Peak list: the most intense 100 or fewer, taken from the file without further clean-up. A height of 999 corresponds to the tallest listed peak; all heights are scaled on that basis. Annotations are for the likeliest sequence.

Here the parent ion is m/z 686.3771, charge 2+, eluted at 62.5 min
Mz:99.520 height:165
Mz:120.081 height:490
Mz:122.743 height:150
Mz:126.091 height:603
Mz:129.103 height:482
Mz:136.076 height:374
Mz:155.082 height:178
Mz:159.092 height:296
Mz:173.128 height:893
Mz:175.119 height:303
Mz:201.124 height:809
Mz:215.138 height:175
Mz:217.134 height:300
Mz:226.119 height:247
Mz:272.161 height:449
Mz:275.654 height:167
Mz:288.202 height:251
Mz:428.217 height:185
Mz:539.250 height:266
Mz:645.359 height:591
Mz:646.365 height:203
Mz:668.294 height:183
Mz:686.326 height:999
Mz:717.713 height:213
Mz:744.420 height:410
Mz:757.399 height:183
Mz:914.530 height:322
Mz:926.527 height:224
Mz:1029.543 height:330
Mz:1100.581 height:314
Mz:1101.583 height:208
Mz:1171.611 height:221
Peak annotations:
y1 +R 175.119
y2 +I 288.202
y5 +VEE 645.359
y6 +V 744.420
y7 +K[Acetyl] 914.530
y8 +D 1029.543
y9 +A 1100.581
y10 +A 1171.611
b2 +SL 201.124
b3 +A 272.161
a2 173.128
immonium K(ac)-NH3 126.091
y5 iso1 646.365
y9 iso1 1101.583
Best match: SLAADK[Acetyl]VVEEIR
Confidence: firm
Modified residues: acetylation on K6
Molecular formula: C59H102N16O21
Monoisotopic mass: 1370.7405 Da
Intensity explained: 53%
Bonds covered: 8 of 11
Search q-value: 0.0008
Protein match: Peroxisomal multifunctional enzyme type 2 (HSD17B4, P51659)
Position in protein: 52-63
Observed mass: 1370.740 Da
Termini: one end was not made by the enzyme

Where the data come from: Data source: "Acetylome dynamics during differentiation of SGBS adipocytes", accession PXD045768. Material from Homo sapiens was analysed. Sample details: strain: SGBS; material: differentiating adipocytes (cells); treatment: adipogenic differentiation; extract: acetyl-lysine immunoaffinity enriched peptides. Protease for the digest: trypsin. Instrument used: Q Exactive HF.